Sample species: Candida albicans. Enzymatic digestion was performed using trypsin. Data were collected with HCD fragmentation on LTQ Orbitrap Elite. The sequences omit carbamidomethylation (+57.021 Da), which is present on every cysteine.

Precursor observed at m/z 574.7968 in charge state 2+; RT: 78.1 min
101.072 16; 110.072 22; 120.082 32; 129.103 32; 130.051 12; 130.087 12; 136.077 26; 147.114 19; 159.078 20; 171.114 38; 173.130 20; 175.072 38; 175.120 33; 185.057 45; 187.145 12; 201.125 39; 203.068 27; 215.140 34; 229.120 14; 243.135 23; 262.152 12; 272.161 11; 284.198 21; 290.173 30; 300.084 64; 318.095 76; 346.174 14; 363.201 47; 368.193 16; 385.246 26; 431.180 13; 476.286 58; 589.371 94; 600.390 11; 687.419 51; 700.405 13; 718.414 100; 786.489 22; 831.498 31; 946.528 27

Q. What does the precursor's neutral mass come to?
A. The calculation (m/z − 1.00728) × 2 returns 1147.579 Da.

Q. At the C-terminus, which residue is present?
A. Arginine [R].

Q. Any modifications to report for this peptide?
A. No modifications to list.

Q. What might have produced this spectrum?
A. DSDLELITSR (99%)

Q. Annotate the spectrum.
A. a2 175.072 | y1 175.120 | b2-H2O 185.057 | int IT-CO 187.145 | int DL-CO 201.125 | b2 203.068 | int IT 215.140 | int DL 229.120 | int LE 243.135 | y2 262.152 | b3-H2O 300.084 | b3 318.095 | y3-NH3 346.174 | y3 363.201 | b4 431.180 | y4 476.286 | y5 589.371 | y6-H2O 700.405 | y6 718.414 | y7 831.498 | y8 946.528

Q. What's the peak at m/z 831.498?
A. m/z 831.498 is assigned as y7, that is, the last 7 residues (LELITSR), charge 1+.

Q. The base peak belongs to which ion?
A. At m/z 718.414: y6, corresponding to the last 6 residues (ELITSR), charge 1+.

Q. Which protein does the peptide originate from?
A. Cytochrome c oxidase subunit 1 (COX1, P0C8K9), residues 505 to 514.